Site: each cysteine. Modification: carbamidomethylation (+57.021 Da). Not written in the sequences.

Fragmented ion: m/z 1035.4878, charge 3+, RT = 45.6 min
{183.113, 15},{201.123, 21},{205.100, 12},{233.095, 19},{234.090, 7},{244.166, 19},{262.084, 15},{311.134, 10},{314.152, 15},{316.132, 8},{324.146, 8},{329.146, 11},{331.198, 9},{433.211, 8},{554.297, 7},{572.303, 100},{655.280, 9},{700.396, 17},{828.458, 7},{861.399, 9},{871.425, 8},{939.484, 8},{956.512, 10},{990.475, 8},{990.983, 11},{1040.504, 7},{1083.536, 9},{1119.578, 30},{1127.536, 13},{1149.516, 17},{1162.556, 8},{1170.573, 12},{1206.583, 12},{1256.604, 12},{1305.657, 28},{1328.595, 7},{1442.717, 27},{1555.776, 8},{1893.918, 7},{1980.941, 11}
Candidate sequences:
#1 VTMTCTASSSVSSSYLHWYQQKPGSSPK (confidence 99%)
Monoisotopic mass: 3103.4379 Da
Precursor error: +1.2 ppm
Intensity explained: 77%
Observed mass: 3103.442 Da
Fragment annotation: y_2 +PK 244.166, y_3 +S 331.198, y_6 +PGS 572.303, y_7 +K 700.396, y_8 +Q 828.458, y_9 +Q 956.512, y_10 +Y 1119.578, y_11 +W 1305.657, y_12 +H 1442.717, y_17(2+) 990.475, y_19(2+) +SV 1083.536, y_21(2+) +SS 1170.573, y_23(2+) +TA 1256.604, b_2 +VT 201.123, b_4 +MT 433.211, y_6-H2O 554.297, y_9-NH3 939.484, b_2-H2O 183.113, b_3-H2O 314.152, TM-CO internal 205.100, TM internal 233.095, TC-CO internal 234.090, TC internal 262.084, HW internal 324.146, PGSS internal 329.146, y_17(2+)+i 990.983

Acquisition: The proteins had been digested by trypsin. The spectra come from Q Exactive, and fragmentation was by HCD.